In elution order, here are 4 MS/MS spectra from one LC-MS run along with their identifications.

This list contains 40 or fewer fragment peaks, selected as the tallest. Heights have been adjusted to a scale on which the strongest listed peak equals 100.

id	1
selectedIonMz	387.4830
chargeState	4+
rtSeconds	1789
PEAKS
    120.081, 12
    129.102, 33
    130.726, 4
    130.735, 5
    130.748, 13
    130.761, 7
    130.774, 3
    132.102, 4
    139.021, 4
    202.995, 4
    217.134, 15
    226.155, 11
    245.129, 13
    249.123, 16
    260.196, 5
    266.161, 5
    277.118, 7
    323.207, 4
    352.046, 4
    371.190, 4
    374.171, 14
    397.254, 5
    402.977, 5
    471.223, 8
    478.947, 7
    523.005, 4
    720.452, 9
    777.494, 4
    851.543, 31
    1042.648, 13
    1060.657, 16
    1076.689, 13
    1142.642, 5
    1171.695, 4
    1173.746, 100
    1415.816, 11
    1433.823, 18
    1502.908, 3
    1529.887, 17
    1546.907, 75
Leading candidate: PFEPPKPKTKHKL
How sure: 99%
Modified residues: none | Backbone bonds with an ion: 7 of 12 | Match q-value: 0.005
Assigned peaks:
120.08  imm F
132.10  y(1)
217.13  a(2)
226.16  int PK
245.13  b(2)
249.12  int FE-28
260.20  y(2)
266.16  int KH
277.12  int FE
323.21  int PPK
374.17  b(3)
397.25  y(3)
471.22  b(4)
720.45  int PKTKHK
851.54  y(7)
1076.69  y(9)
1173.75  y(10)
1415.82  b(12)
1546.91  precursor

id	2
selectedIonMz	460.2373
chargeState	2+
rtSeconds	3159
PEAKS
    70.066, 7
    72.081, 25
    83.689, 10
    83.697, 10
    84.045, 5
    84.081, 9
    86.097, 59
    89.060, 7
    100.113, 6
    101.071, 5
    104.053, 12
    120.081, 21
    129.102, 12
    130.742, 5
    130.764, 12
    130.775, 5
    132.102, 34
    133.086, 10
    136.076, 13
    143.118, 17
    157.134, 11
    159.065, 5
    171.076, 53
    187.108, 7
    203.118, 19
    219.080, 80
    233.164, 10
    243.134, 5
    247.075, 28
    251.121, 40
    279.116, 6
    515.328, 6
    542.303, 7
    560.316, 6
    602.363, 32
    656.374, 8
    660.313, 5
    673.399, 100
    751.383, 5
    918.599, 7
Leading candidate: DMASRVQL
How sure: 99%
Modified residues: none | Backbone bonds with an ion: 5 of 7 | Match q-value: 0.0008
Assigned peaks:
72.08  imm V
84.05  imm Q-17
86.10  imm L/I
101.07  imm Q
104.05  imm M
132.10  y(1)
219.08  a(2)
243.13  y(2)-17
247.08  b(2)
515.33  y(4)
602.36  y(5)
656.37  y(6)-17
660.31  b(6)
673.40  y(6)

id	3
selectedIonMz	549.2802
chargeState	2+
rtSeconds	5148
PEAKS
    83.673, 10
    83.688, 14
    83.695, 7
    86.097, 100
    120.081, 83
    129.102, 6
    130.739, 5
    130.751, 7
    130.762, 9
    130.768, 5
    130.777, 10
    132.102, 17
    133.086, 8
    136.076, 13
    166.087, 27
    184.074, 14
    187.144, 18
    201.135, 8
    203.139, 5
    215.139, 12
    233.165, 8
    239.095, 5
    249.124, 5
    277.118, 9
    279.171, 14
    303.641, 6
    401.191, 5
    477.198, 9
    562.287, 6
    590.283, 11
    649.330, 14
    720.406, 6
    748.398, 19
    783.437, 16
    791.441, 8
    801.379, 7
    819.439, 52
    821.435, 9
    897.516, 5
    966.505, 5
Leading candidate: FEEALQTIF
How sure: 90%
Modified residues: none | Backbone bonds with an ion: 5 of 8 | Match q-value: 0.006
Assigned peaks:
86.10  imm L/I
120.08  imm F
166.09  y(1)
187.14  int TI-28
215.14  int TI
249.12  a(2)
277.12  b(2)
279.17  y(2)
477.20  b(4)
562.29  a(5)
590.28  b(5)
801.38  b(7)-18
821.44  y(7)

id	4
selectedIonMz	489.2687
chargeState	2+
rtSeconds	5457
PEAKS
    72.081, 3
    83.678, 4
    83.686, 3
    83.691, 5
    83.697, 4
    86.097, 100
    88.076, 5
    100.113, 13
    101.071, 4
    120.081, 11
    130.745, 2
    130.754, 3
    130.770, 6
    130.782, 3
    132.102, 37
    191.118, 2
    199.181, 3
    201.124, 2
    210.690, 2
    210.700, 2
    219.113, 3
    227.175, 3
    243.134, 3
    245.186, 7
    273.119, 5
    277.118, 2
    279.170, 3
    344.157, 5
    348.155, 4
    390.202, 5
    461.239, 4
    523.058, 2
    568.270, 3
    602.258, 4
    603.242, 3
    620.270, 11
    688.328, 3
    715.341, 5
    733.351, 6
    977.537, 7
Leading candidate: SGQAFELIL
How sure: 99%
Modified residues: none | Backbone bonds with an ion: 5 of 8 | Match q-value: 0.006
Assigned peaks:
86.10  imm L/I
101.07  imm Q
120.08  imm F
132.10  y(1)
191.12  int AF-28
219.11  int AF
227.18  y(2)-18
243.13  int EL
245.19  y(2)
273.12  b(3)
277.12  int FE
344.16  b(4)
348.16  int AFE
390.20  int FEL
461.24  int AFEL
602.26  b(6)-18
603.24  b(6)-17
620.27  b(6)
715.34  b(7)-18
733.35  b(7)
977.54  precursor

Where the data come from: Source organism: Homo sapiens. Conditions of this sample: material: lung tumor tissue; clinical group: non-small cell lung carcinoma; extract: MHC class I immunoprecipitation (W6/32), eluted peptides. Prep note: protease digestion skipped. The experiment used orbitrap as its mass spectrometer.